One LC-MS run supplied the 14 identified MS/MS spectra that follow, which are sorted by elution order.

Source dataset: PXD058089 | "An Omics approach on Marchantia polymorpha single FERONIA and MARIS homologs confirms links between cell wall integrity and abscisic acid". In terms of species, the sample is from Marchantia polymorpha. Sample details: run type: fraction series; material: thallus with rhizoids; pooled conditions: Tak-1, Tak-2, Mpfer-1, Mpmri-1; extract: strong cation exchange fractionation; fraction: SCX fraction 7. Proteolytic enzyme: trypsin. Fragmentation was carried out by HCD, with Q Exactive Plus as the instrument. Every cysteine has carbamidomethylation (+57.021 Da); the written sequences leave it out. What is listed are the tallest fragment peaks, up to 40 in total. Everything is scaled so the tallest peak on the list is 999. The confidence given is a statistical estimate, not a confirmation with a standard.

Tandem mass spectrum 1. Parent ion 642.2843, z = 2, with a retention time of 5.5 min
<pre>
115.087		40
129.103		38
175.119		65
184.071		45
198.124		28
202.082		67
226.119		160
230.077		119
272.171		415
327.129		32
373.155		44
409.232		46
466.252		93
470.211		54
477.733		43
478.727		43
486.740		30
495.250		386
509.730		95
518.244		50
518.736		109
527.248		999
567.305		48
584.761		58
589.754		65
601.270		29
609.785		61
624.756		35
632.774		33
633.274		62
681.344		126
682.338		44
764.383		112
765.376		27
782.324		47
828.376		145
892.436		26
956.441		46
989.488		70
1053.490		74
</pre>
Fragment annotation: 175.119 y1, 272.171 y2, 409.232 y3, 466.252 y4, 567.305 y5, 681.344 y6, 828.376 y7, 956.441 y8, 478.727 y8²⁺, 1053.490 y9, 527.248 y9²⁺, 584.761 y10²⁺, 230.077 b2, 327.129 b3, 764.383 y7-CH4SO, 892.436 y8-CH4SO, 470.211 y8-NH3²⁺, 989.488 y9-CH4SO, 495.250 y9-CH4SO²⁺, 518.244 y9-H2O²⁺, 518.736 y9-NH3²⁺, 202.082 a2, 609.785 prec-CH4SO²⁺, 632.774 prec-H2O²⁺, 633.274 prec-NH3²⁺, 198.124 internal PQ-CO, 226.119 internal PQ, 373.155 internal PQM[Oxidation]
Proposed peptide: NDPQM[Oxidation]NTGHPR with an M+1 precursor, probability 99%
Measured neutral mass: 1282.554 Da (M+1 peak)

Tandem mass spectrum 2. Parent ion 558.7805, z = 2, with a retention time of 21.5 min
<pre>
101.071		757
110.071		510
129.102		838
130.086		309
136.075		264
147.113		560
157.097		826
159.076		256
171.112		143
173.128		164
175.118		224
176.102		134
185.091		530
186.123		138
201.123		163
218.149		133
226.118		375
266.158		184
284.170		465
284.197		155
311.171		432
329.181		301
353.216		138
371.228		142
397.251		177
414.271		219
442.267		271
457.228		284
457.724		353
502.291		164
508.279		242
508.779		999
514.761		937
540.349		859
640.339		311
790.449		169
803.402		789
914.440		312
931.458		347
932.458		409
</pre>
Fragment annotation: 147.113 y1, 284.170 y2, 397.251 y3, 640.339 y5, 803.402 y6, 931.458 y7, 514.761 y8²⁺, 185.091 b2, 129.102 y1-H2O, 130.086 y1-NH3, 266.158 y2-H2O, 914.440 y7-NH3, 457.228 y7-H2O²⁺, 457.724 y7-NH3²⁺, 157.097 a2, 226.118 internal PQ, 101.071 immonium Q, 110.071 immonium H, 136.075 immonium Y, 932.458 y7 M+1
Proposed peptide: SPQYDQIHK with an M+1 precursor, probability 99%
Measured neutral mass: 1115.546 Da (M+1 peak)

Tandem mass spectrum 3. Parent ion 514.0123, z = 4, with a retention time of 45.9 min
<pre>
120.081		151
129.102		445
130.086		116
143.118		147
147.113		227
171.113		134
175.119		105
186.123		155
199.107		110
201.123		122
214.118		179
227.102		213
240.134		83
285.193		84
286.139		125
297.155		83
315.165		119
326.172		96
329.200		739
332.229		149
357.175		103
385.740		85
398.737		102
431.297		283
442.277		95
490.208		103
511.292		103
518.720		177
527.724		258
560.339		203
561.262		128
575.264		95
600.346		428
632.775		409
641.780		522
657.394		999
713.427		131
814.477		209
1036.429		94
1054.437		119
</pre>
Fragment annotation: 147.113 y1, 332.229 y3, 431.297 y4, 560.339 y5, 657.394 y6, 329.200 y6²⁺, 385.740 y7²⁺, 1054.437 b10, 527.724 b10²⁺, 641.780 b12²⁺, 129.102 y1-H2O, 130.086 y1-NH3, 240.134 b2-H2O, 490.208 b9-H2O²⁺, 1036.429 b10-H2O, 518.720 b10-H2O²⁺, 575.264 b11-H2O²⁺, 632.775 b12-H2O²⁺, 143.118 internal GL-CO, 171.113 internal GL, 186.123 internal GK, 199.107 internal PE-CO, 227.102 internal PE, 285.193 internal VGK, 286.139 internal GLD, 326.172 internal DLP, 357.175 internal AGLD
Proposed peptide: EKEEHSDAAGLDLPEVGKK with an M+1 precursor, probability 90%
Measured neutral mass: 2052.020 Da (M+1 peak)

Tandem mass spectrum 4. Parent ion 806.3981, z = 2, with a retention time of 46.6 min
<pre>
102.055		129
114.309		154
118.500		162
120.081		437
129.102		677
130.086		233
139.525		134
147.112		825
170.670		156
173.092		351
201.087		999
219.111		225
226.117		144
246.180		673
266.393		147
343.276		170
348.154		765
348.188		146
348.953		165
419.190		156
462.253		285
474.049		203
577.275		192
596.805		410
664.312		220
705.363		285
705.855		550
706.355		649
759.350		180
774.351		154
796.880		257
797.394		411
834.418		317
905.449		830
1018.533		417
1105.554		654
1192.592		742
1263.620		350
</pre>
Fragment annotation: 147.112 y1, 246.180 y2, 462.253 y4, 577.275 y5, 705.363 y6, 834.418 y7, 905.449 y8, 1018.533 y9, 1105.554 y10, 1192.592 y11, 596.805 y11²⁺, 1263.620 y12, 705.855 y13²⁺, 201.087 b2, 348.154 b3, 419.190 b4, 129.102 y1-H2O, 130.086 y1-NH3, 759.350 b8-H2O, 173.092 a2, 796.880 prec-H2O²⁺, 797.394 prec-NH3²⁺, 219.111 internal FA, 102.055 immonium E, 120.081 immonium F, 706.355 y13²⁺ M+1
Proposed peptide: AEFASSIAEKDSEVK with an M+1 precursor, probability 99%
Measured neutral mass: 1610.782 Da (M+1 peak)

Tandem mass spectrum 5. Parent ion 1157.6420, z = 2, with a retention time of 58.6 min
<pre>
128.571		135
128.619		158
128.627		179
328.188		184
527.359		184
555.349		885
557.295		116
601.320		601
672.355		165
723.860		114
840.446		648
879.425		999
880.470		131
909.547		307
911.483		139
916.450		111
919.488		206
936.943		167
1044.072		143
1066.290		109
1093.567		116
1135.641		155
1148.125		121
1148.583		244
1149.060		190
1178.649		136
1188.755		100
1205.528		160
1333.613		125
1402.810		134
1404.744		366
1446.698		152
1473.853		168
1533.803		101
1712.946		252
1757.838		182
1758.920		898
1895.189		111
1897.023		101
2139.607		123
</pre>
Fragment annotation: 601.320 y5, 672.355 y6, 840.446 y8, 911.483 y9, 1178.649 y12, 1404.744 y14, 1533.803 y15, 1758.920 y17, 555.349 b5, 909.547 b8, 1135.641 b10, 1402.810 b13, 1473.853 b14, 1712.946 b17, 527.359 a5, 1148.125 prec-H2O²⁺, 328.188 internal VVE
Proposed peptide: KVVEVPKEPEPVAAPAAPVEEK with an M+1 precursor, probability 90%
Measured neutral mass: 2313.269 Da (M+1 peak)

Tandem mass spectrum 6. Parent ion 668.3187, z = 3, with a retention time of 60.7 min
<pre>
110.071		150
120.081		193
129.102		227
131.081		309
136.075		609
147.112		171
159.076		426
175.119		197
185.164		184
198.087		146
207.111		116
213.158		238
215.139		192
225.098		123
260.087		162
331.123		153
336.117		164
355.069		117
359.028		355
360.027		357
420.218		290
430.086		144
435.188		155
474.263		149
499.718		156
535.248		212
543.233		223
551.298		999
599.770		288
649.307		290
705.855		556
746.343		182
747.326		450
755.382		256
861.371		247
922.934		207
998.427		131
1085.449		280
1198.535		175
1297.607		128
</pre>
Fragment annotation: 175.119 y1, 420.218 y4, 535.248 y5, 747.326 y7, 861.371 y8, 998.427 y9, 499.718 y9²⁺, 1085.449 y10, 543.233 y10²⁺, 1198.535 y11, 599.770 y11²⁺, 1297.607 y12, 649.307 y12²⁺, 705.855 y13²⁺, 755.382 y14²⁺, 922.934 y17²⁺, 159.076 b2, 331.123 b4, 198.087 b3-H2O, 131.081 a2, 185.164 internal VI-CO, 213.158 internal VI, 225.098 internal SH, 260.087 internal SGD, 336.117 internal GDY, 435.188 internal GDYV, 110.071 immonium H, 136.075 immonium Y
Proposed peptide: ASGDYVIVISHNPDN[Deamidated]GTSR, probability 98%
Measured neutral mass: 2001.934 Da

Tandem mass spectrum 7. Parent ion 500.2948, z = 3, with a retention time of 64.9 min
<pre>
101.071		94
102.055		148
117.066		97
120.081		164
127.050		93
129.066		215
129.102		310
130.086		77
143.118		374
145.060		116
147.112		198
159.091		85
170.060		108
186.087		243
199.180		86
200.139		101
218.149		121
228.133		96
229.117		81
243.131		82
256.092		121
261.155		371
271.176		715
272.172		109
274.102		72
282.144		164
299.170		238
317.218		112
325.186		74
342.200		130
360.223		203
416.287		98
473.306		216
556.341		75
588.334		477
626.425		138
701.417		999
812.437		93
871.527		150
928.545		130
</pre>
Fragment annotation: 147.112 y1, 218.149 y2, 317.218 y3, 416.287 y4, 626.425 y6, 556.341 y10²⁺, 145.060 b2, 274.102 b3, 129.102 y1-H2O, 130.086 y1-NH3, 200.139 y2-H2O, 127.050 b2-H2O, 256.092 b3-H2O, 117.066 a2, 102.055 immonium E
Proposed peptide: GSELIEKDPLVVAK with an M+1 precursor, probability 90%
Measured neutral mass: 1497.863 Da (M+1 peak)

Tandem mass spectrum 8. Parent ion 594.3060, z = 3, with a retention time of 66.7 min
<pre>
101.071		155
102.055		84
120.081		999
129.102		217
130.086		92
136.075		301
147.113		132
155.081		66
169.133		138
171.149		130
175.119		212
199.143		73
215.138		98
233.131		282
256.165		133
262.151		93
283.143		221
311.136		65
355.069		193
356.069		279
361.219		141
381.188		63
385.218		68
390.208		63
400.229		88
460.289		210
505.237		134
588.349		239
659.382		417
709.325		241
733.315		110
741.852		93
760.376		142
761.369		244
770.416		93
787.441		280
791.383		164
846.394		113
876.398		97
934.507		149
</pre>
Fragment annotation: 175.119 y1, 262.151 y2, 361.219 y3, 460.289 y4, 588.349 y5, 659.382 y6, 787.441 y7, 934.507 y8, 733.315 b6, 846.394 b7, 770.416 y7-NH3, 385.218 y7-H2O²⁺, 233.131 a2, 171.149 internal VV-CO, 199.143 internal VV, 101.071 immonium Q, 120.081 immonium F
Proposed peptide: M[Oxidation]IDDKNIFQAQVVSR with an M+1 precursor, probability 99%
Measured neutral mass: 1779.896 Da (M+1 peak)

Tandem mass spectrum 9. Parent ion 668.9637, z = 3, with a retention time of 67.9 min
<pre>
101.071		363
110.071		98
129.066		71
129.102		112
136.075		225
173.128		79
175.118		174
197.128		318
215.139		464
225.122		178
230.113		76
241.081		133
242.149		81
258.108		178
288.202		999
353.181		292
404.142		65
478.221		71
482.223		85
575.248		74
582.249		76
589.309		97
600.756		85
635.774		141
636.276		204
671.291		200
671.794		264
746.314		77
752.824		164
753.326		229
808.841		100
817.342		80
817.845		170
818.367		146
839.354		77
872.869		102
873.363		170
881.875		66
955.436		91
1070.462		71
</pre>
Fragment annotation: 175.118 y1, 288.202 y2, 589.309 y4, 955.436 y7, 478.221 y7²⁺, 1070.462 y8, 635.774 y10²⁺, 671.291 y11²⁺, 752.824 y12²⁺, 817.342 y13²⁺, 872.869 y14-NH3²⁺, 225.122 b2-H2O, 353.181 b3-H2O, 482.223 b4-H2O, 215.139 a2, 230.113 internal QE-CO, 242.149 internal LQ, 258.108 internal QE, 101.071 immonium Q, 110.071 immonium H, 136.075 immonium Y, 636.276 y10²⁺ M+1, 671.794 y11²⁺ M+1, 753.326 y12²⁺ M+1, 817.845 y13²⁺ M+1, 873.363 y14-NH3²⁺ M+1
Proposed peptide: ELQEYAAEDHNDWDIR with an M+1 precursor, probability 99%
Measured neutral mass: 2003.869 Da (M+1 peak)

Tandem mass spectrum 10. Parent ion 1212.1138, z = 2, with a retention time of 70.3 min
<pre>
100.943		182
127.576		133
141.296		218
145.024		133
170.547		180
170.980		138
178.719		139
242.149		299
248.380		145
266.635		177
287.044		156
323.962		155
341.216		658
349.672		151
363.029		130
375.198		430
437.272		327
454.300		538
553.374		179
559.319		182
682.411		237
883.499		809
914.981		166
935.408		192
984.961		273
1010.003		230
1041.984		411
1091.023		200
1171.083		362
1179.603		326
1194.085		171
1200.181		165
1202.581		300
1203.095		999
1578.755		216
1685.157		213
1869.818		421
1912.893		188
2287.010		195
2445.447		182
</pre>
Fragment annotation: 375.198 y4, 559.319 y6, 883.499 y9, 1578.755 y16, 1869.818 y19, 984.961 y20²⁺, 1091.023 y22²⁺, 242.149 b2, 341.216 b3, 454.300 b4, 553.374 b5, 437.272 b4-NH3, 1179.603 prec-CH4SO²⁺, 1203.095 prec-NH3²⁺
Proposed peptide: QIVLVGSM[Oxidation]GGTNDNHPLNALGNGK with an M+1 precursor, probability 90%
Measured neutral mass: 2422.213 Da (M+1 peak)

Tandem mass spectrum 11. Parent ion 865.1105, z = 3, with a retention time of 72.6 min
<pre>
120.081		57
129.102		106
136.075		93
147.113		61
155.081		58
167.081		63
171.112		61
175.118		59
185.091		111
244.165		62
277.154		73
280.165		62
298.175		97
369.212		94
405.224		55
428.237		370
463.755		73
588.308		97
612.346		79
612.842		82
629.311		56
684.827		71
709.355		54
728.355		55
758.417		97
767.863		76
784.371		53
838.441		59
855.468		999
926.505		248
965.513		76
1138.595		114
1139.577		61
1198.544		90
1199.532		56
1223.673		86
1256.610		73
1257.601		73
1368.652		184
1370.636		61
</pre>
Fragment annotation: 147.113 y1, 588.308 y6, 758.417 y8, 855.468 y9, 428.237 y9²⁺, 926.505 y10, 463.755 y10²⁺, 1223.673 y13, 612.346 y13²⁺, 171.112 b2, 405.224 b4, 965.513 b9, 1139.577 b11, 1368.652 b14, 684.827 b14²⁺, 129.102 y1-H2O, 838.441 y9-NH3, 767.863 b16-H2O²⁺, 155.081 internal PG, 167.081 internal PS-H2O, 185.091 internal PS, 280.165 internal PSL-H2O, 298.175 internal PSL, 369.212 internal PSLA, 136.075 immonium Y, 612.842 y13²⁺ M+1
Proposed peptide: VAPHIGVQYSSGGDPSLAPGLGNQAAK with an M+2 precursor, probability 90%
Measured neutral mass: 2592.310 Da (M+2 peak)

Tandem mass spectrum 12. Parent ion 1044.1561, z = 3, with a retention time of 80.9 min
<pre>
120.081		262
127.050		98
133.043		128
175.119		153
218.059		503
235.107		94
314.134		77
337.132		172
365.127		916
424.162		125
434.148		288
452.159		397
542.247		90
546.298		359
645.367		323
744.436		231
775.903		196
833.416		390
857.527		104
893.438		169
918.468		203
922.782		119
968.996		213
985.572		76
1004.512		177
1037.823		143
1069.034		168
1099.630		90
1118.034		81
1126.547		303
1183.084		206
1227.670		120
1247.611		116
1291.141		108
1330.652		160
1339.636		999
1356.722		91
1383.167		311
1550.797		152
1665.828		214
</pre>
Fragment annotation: 175.119 y1, 546.298 y5, 645.367 y6, 744.436 y7, 985.572 y9, 1099.630 y10, 1227.670 y11, 1356.722 y12, 1550.797 y14, 775.903 y14²⁺, 1665.828 y15, 833.416 y15²⁺, 918.468 y17²⁺, 968.996 y18²⁺, 1004.512 y19²⁺, 1069.034 y20²⁺, 1126.547 y21²⁺, 1183.084 y22²⁺, 1247.611 y23²⁺, 1383.167 y26²⁺, 218.059 b2, 365.127 b3, 452.159 b4, 1118.034 y21-NH3²⁺, 1330.652 y25-H2O²⁺, 434.148 b4-H2O, 133.043 a1, 337.132 a3, 424.162 a4, 1037.823 prec-H2O³⁺, 235.107 internal FS, 314.134 internal PSE, 542.247 internal PSEID, 120.081 immonium F
Proposed peptide: CGFSPSEIDEATGIN[Deamidated]GHEQNQLVVGSQVR with an M+1 precursor, probability 90%
Measured neutral mass: 3129.446 Da (M+1 peak)

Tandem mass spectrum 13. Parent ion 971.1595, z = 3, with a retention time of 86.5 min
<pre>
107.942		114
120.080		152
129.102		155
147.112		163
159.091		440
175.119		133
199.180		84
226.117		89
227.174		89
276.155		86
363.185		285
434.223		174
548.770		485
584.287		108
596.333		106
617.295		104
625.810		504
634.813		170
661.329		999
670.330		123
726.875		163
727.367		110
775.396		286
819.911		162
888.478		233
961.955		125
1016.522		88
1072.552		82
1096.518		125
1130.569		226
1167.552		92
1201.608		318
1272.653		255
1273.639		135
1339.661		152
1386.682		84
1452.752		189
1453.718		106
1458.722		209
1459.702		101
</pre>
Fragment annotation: 147.112 y1, 276.155 y2, 363.185 y3, 434.223 y4, 775.396 y8, 888.478 y9, 1016.522 y10, 1130.569 y11, 1201.608 y12, 1272.653 y13, 1458.722 y14, 1072.552 y22²⁺, 596.333 b7, 1096.518 b14, 1339.661 b17, 1452.752 b18, 129.102 y1-H2O, 159.091 immonium W
Proposed peptide: VPTGAGLGGGSGNAATALWAANQLNGGLASEK with an M+1 precursor, probability 85%; or PVTGAGLGGGSGNAATALWAANQLNGGLASEK with an M+1 precursor, probability 5%
Measured neutral mass: 2910.457 Da (M+1 peak)

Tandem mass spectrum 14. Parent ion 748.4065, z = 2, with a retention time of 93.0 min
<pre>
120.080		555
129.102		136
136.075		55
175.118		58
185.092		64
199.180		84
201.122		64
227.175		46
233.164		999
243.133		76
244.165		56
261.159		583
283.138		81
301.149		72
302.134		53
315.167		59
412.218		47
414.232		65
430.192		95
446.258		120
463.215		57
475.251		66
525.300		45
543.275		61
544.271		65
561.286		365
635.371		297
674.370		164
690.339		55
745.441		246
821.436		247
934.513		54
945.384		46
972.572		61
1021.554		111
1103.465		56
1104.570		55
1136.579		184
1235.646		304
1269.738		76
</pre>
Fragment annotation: 446.258 y4, 561.286 y5, 674.370 y6, 821.436 y7, 934.513 y8, 1021.554 y9, 1136.579 y10, 261.159 b2, 475.251 b4, 1235.646 b11, 243.133 y2-H2O, 543.275 y5-H2O, 544.271 b5-H2O, 233.164 a2, 201.122 internal SI, 301.149 internal N[Deamidated]GK, 302.134 internal VDS, 315.167 internal GKE, 414.232 internal LN[Deamidated]GK, 430.192 internal N[Deamidated]GKE, 463.215 internal DSIF, 120.080 immonium F
Proposed peptide: FIVDSIFLN[Deamidated]GKEI, probability 99%
Measured neutral mass: 1494.798 Da